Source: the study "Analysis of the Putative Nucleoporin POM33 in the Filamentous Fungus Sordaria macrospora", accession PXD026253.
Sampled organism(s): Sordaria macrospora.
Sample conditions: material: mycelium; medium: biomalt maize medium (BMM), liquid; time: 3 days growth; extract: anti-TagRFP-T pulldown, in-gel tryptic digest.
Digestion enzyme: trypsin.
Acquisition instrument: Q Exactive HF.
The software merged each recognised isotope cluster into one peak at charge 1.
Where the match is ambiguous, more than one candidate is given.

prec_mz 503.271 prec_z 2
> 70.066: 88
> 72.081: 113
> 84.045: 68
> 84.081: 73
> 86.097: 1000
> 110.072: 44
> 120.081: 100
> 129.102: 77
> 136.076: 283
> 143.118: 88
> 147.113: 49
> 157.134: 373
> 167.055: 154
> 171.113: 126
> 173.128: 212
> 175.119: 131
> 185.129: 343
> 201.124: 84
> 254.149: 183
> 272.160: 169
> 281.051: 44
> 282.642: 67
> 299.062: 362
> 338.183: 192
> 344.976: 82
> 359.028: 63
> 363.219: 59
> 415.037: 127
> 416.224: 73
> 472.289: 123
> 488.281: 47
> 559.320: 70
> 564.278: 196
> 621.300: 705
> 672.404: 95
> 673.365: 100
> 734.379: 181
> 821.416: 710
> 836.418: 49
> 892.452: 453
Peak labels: 70.066 imm(P) | 84.045 imm(E-H2O) | 86.097 imm(L/I) | 136.076 imm(Y) | 143.118 int LG-CO | 157.134 a2 | 171.113 int LG | 173.128 int SL-CO | 175.119 y1 | 185.129 b2 | 201.124 int SL | 254.149 b3-H2O | 272.160 b3 | 282.642 y4++ | 338.183 y2 | 564.278 y4 | 621.300 y5 | 734.379 y6 | 821.416 y7 | 892.452 y8
Likeliest peptide: IASLGPEYR - 0.99
Mods: none; Theoretical neutral mass: 1004.5291 Da; Share of listed intensity explained: 75%; Backbone bonds with an ion: 7 of 8; Measured neutral mass: 1004.527 Da; Order not fixed by the main ion series: P6-E7